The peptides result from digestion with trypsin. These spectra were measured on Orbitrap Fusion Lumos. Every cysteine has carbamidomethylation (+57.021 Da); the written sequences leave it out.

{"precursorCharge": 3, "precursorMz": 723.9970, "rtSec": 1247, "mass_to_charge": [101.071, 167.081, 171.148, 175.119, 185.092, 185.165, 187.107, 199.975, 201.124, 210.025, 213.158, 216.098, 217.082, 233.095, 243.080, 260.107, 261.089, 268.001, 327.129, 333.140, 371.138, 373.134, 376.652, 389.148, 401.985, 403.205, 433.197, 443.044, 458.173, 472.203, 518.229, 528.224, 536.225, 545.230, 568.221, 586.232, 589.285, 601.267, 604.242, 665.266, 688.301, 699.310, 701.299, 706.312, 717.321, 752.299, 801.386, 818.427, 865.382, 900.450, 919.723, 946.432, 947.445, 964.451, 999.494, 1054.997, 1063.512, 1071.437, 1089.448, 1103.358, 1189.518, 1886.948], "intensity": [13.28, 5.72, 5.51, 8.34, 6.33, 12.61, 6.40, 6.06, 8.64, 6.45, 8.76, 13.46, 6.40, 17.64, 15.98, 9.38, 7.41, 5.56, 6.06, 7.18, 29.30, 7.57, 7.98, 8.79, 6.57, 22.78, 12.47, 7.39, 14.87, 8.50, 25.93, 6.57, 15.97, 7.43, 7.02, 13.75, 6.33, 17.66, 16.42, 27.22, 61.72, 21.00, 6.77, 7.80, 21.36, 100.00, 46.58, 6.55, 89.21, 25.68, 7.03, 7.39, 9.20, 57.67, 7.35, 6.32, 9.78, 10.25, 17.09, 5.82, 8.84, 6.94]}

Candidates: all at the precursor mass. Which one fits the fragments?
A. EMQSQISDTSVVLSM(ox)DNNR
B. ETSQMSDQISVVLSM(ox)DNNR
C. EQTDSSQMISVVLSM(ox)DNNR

Candidate A, EMQSQISDTSVVLSM(ox)DNNR. Totals of matched b and y ions: 15 for A, 11 for B and 11 for C.

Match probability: 99%
Annotated peaks: imm Q (101.07), y(1) (175.12), int(VL-CO) (185.17), int(SV) (187.11), int(IS) (201.12), int(VL) (213.16), int(QS) (216.10), int(DT) (217.08), a(2) (233.10), b(2)-H2O (243.08), int(MQ) (260.11), b(2) (261.09), y(5)++ (333.14), b(3)-H2O (371.14), y(6)++ (376.65), b(3) (389.15), y(3) (403.21), y(7)++ (433.20), b(4)-H2O (458.17), y(4) (518.23), b(5)-H2O (586.23), y(5)-CH4SO (601.27), b(5) (604.24), y(5) (665.27), y(6)-CH4SO (688.30), b(6)-H2O (699.31), b(6) (717.32), y(6) (752.30), y(7)-CH4SO (801.39), y(7) (865.38), y(8)-CH4SO (900.45), y(8)-H2O (946.43), y(8) (964.45), y(9) (1063.51), b(10)-H2O (1089.45), b(11)-NH3 (1189.52)